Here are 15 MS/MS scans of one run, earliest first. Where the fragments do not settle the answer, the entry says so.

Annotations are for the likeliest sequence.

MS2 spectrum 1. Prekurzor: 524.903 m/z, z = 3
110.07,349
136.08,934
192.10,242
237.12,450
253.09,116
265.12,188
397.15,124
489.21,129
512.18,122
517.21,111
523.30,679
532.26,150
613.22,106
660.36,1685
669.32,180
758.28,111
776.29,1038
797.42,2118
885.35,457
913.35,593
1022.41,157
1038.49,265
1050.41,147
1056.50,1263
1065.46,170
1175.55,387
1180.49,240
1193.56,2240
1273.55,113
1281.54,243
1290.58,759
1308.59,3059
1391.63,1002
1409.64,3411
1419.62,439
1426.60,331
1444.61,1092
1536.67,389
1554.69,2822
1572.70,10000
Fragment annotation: no assignments
First choice: none found

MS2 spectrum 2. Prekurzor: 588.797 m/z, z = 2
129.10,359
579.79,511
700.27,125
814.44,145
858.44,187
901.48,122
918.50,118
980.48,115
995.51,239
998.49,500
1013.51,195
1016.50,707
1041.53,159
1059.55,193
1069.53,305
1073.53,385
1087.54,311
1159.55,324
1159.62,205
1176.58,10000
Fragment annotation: 918.50 = y9, 814.44 = b7, 901.48 = b8, 1016.50 = b9, 1087.54 = b10, 998.49 = b9-H2O, 1069.53 = b10-H2O, 1059.55 = a10, 579.79 = p-H2O 2+
First choice: EEKRASISDAA
Confidence: near certain, 98%
Calculated mass: 1175.5782 Da | Protein match: Centromere protein N (CENPN, Q96H22) | Location: 57-67

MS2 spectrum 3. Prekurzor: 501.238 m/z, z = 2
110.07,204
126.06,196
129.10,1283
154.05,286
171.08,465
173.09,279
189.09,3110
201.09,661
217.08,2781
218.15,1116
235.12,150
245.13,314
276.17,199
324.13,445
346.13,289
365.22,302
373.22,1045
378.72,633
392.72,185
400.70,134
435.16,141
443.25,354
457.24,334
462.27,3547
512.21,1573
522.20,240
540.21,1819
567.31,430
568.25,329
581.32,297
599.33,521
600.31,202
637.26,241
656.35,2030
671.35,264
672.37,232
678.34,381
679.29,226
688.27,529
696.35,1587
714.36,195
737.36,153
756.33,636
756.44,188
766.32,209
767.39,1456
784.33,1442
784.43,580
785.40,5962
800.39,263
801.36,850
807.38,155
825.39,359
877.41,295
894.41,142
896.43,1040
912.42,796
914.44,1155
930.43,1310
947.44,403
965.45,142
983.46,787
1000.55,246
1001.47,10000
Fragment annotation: 218.15 = y2, 365.22 = y3, 462.27 = y4, 599.33 = y5, 656.35 = y6, 785.40 = y7, 914.44 = y8, 217.08 = b2, 346.13 = b3, 540.21 = b5, 637.26 = b6, 784.33 = b7, 912.42 = b8, 767.39 = y7-H2O, 896.43 = y8-H2O, 522.20 = b5-H2O, 766.32 = b7-H2O, 894.41 = b8-H2O, 189.09 = a2, 512.21 = a5, 756.33 = a7, 1001.47 = p, 235.12 = int(HP), 245.13 = int(PF), 276.17 = int(FK), 324.13 = int(EGH), 373.22 = int(PFK), 110.07 = immonium H
First choice: SEEGHPFKA
Confidence: very likely, 95%
Calculated mass: 1000.4614 Da | Protein match: Reticulon-3 (RTN3, O95197) | Location: 906-914

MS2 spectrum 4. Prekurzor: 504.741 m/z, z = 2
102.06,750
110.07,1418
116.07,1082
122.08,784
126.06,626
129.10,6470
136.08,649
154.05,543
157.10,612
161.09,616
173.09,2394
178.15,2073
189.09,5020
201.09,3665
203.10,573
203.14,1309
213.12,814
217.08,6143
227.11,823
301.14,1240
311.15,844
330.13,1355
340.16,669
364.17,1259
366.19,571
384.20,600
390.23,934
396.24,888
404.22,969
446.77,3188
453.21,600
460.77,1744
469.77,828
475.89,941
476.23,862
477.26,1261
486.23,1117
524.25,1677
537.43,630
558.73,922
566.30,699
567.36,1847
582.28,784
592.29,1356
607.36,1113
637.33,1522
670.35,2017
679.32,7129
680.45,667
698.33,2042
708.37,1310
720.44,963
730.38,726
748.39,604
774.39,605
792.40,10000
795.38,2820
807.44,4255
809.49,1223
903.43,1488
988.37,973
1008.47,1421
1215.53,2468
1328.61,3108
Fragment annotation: 227.11 = y2, 364.17 = y3, 477.26 = y4, 592.29 = y5, 679.32 = y6, 340.16 = y6 2+, 792.40 = y7, 217.08 = b2, 774.39 = y7-H2O, 903.43 = y8-H2O, 189.09 = a2, 1008.47 = p, 453.21 = int(SDLH), 102.06 = immonium E, 110.07 = immonium H
First choice: SELSDLHAH
Confidence: near certain, 98%
Calculated mass: 1007.4672 Da | Protein match: Hemoglobin subunit alpha (HBA, P01966) | Location: 82-90
Another precursor seems to contribute: AEELHKVIA/2 at m/z 505.29, with 201.09 = b2, 203.14 = y2, 330.13 = b3, 567.36 = y5, 680.45 = y6, 708.37 = b6, 807.44 = b7, 809.49 = y7

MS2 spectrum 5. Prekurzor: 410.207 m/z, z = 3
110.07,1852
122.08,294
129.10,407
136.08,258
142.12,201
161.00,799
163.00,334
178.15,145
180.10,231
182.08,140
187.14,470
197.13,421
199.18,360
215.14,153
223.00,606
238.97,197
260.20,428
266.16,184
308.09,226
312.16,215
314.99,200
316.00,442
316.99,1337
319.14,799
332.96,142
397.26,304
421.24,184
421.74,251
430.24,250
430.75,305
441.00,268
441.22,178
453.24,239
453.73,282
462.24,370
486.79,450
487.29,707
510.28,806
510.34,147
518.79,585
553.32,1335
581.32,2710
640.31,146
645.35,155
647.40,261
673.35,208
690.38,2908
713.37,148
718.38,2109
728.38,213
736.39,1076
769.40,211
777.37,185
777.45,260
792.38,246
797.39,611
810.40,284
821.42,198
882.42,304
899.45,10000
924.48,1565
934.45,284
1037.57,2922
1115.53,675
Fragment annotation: 182.08 = y1, 319.14 = y2, 899.45 = y8, 1115.53 = y10, 215.14 = b2, 882.42 = y8-NH3, 197.13 = b2-H2O, 312.16 = b3-H2O, 187.14 = a2, 510.28 = int(PRGAQ), 581.32 = int(PRGAQA), 110.07 = immonium H, 136.08 = immonium Y
First choice: LTDPRGAQAHY
Confidence: very likely, 90%
Calculated mass: 1227.5996 Da | Protein match: Protein spire homolog 2 (SPIRE2, Q8WWL2) | Location: 179-189

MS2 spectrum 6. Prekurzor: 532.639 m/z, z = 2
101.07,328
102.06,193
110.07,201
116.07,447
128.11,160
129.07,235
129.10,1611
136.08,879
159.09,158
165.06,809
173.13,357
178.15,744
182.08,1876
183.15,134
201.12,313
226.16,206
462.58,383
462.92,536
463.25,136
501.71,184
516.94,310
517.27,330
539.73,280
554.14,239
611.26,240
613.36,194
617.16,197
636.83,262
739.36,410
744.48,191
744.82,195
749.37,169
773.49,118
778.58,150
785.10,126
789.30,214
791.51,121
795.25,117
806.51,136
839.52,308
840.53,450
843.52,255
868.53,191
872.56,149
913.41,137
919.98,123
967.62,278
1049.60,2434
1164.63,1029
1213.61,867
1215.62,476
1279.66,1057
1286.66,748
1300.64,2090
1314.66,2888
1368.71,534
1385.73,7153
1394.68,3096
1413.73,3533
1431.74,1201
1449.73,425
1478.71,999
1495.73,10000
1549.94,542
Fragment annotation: no assignments
First choice: no reliable match

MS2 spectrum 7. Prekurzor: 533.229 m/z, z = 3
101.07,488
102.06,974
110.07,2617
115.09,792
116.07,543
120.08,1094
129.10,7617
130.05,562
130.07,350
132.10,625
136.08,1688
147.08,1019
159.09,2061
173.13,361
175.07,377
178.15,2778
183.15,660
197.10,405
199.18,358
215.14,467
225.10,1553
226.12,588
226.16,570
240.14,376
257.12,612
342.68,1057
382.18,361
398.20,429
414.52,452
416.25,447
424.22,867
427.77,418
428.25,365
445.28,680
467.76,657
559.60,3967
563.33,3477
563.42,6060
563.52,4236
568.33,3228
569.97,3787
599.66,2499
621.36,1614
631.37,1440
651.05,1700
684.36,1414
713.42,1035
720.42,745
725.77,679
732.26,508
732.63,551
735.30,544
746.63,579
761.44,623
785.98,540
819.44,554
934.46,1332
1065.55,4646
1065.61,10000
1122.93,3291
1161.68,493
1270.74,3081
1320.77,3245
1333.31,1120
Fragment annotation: no assignments
First choice: not identified

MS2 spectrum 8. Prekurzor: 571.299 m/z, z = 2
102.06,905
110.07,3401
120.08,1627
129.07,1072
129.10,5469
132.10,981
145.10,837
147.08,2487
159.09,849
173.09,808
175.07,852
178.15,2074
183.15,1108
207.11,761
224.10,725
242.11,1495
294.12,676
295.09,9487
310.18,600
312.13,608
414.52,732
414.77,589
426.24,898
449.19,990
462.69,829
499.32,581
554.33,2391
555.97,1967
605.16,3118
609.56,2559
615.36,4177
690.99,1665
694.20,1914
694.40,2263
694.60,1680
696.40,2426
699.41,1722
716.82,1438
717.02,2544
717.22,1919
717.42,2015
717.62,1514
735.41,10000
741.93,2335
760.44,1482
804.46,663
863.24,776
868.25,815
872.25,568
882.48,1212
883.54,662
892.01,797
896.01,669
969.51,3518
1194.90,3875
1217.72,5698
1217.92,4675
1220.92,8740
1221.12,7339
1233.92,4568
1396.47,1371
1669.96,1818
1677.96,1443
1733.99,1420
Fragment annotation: no assignments
First choice: none found

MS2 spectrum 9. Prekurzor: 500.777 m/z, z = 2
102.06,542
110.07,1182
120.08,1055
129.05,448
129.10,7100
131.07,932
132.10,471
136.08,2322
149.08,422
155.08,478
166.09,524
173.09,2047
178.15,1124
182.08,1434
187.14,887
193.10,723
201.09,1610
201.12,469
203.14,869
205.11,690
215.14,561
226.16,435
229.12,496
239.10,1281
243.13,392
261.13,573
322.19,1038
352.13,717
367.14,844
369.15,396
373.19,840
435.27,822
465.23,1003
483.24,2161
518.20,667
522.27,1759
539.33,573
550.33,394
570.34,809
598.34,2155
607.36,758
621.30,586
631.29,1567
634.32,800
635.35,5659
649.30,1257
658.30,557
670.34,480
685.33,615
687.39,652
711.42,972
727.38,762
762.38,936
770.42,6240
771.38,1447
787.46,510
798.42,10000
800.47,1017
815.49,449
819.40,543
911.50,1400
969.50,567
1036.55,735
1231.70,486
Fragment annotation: 203.14 = y2, 687.39 = y6, 800.47 = y7, 201.09 = b2, 522.27 = b5, 635.35 = b6, 798.42 = b7, 911.50 = b8, 173.09 = a2, 607.36 = a6, 770.42 = a7, 322.19 = int(IAH), 435.27 = int(IAHL), 102.06 = immonium E, 110.07 = immonium H, 136.08 = immonium Y
First choice: AEIAHLYIA
Confidence: near certain, 98%
Calculated mass: 999.5389 Da | Protein match: Kinesin-like protein KIF20B (KIF20B, Q96Q89) | Location: 693-701

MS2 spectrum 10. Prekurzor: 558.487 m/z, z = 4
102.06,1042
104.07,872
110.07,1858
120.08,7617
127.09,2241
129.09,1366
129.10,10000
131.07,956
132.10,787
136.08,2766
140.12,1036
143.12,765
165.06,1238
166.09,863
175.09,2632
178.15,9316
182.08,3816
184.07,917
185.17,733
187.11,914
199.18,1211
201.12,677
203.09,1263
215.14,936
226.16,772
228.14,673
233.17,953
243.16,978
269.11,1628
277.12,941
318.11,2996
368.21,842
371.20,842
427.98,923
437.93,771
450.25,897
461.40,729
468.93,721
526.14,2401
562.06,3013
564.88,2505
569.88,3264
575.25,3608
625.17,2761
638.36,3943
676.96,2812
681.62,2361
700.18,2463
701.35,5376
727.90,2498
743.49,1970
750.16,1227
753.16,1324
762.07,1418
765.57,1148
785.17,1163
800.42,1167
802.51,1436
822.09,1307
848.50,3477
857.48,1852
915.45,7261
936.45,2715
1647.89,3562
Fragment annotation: no assignments
First choice: not identified

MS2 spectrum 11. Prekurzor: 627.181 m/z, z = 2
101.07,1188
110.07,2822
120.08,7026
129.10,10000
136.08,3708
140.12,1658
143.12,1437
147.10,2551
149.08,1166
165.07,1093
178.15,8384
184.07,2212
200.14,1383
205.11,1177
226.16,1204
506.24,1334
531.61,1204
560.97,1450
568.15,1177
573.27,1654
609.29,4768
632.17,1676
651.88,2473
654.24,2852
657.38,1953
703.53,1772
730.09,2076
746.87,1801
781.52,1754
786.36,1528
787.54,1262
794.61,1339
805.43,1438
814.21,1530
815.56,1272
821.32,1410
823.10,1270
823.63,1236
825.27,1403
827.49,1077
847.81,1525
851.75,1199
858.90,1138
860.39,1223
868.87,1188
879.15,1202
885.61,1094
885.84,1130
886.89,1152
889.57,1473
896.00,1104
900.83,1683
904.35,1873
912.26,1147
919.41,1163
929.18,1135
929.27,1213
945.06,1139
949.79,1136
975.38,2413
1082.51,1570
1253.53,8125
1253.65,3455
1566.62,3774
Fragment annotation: no assignments
First choice: unknown

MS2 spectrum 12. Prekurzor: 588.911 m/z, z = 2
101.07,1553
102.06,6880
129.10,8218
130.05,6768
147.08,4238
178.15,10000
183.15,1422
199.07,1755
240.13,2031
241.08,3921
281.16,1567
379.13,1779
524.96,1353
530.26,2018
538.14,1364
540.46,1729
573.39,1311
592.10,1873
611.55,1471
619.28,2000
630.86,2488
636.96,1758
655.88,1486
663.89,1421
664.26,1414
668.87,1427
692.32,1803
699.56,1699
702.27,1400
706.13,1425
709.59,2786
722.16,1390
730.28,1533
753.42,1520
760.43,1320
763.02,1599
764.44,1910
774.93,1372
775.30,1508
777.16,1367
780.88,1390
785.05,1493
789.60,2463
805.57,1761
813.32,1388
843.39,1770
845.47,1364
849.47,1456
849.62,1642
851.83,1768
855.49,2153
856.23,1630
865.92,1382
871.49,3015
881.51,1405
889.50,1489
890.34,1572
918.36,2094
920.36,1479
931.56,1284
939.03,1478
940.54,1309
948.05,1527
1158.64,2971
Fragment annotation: no assignments
First choice: none found

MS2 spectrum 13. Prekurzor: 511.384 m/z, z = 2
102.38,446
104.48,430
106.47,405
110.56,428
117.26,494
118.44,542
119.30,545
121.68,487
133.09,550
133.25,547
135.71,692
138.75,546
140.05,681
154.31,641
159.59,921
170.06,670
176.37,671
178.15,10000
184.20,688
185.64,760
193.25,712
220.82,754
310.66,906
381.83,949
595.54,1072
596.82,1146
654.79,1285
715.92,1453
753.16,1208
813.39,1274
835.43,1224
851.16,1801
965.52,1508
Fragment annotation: no assignments
First choice: unidentified

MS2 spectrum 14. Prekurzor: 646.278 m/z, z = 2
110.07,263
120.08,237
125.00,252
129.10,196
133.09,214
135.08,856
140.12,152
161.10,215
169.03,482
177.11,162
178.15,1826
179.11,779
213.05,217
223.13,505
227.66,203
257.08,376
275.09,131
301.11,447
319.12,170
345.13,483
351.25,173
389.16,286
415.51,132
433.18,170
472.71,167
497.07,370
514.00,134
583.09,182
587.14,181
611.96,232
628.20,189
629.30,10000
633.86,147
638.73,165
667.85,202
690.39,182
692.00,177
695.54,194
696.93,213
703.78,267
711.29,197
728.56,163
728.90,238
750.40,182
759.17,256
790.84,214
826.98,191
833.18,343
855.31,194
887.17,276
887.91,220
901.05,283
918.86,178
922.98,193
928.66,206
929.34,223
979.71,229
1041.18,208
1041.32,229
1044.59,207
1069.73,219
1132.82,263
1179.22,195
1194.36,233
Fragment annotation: no assignments
First choice: unknown

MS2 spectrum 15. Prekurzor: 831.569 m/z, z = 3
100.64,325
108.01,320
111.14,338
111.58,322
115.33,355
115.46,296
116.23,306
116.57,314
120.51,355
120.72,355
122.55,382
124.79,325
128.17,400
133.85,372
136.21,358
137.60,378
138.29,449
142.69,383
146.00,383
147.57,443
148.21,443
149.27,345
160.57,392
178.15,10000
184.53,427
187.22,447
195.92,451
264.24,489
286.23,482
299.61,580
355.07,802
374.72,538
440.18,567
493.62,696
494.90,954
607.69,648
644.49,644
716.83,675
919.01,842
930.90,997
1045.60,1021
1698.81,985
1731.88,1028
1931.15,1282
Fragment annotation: no assignments
First choice: unidentified

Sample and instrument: The sample analysed here came from Homo sapiens. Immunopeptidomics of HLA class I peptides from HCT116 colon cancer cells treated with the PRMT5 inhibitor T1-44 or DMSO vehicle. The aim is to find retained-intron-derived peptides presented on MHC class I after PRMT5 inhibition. Sample preparation did not include digestion with a protease. The instrument in this experiment was Orbitrap Fusion Lumos.